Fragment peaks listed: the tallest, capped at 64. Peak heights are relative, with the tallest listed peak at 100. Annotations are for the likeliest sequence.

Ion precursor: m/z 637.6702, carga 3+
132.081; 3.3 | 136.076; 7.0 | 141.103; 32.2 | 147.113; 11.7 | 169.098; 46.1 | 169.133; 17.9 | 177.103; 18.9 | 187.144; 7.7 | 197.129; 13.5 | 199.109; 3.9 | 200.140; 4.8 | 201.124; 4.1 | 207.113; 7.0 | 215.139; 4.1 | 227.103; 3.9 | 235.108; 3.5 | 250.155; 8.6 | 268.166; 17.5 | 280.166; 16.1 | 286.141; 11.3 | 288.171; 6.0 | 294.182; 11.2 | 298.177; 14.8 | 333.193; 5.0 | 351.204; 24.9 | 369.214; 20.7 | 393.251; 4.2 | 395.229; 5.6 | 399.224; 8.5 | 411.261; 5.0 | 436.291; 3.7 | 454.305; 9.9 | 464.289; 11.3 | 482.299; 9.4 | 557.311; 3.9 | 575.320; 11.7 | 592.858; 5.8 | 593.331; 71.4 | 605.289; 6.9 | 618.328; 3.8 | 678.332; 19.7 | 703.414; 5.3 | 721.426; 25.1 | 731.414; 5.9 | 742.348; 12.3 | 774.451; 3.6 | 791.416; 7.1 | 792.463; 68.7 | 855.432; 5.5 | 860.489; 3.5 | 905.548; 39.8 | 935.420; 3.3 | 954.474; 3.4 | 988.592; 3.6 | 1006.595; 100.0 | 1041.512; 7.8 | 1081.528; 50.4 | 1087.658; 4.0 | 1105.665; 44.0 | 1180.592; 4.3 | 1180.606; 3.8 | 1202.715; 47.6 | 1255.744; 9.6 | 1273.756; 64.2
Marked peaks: 147.113 = y1; 605.289 = y6; 742.348 = y7; 855.432 = y8; 1081.528 = y10; 1180.592 = y11; 333.193 = b2; 618.328 = b5; 731.414 = b6; 703.414 = a6
Suggested sequence: FK[+57.0215]GDIIVPELHDASGQK - unlikely, 20%; or [+57.0215]-FKGDIIVPELHDASGQK - unlikely, 10%; or FKGD[+57.0215]IIVPELHDASGQK - unlikely, 10%
The site of the modification is ambiguous.

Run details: The biological source of the sample is Sordaria macrospora. Recorded for this sample: material: mycelium; medium: Sordaria Westergaard's medium with 50 nM biotin and 40 mg/L arginine; time: 4 days growth; treatment: biotin boost 10 µM, 30 min; extract: biotin affinity purification (Strep-Tactin). The digestion used trypsin. Acquired on Q Exactive HF. Fragment peaks have been charge-reduced to 1+ wherever their charge could be determined.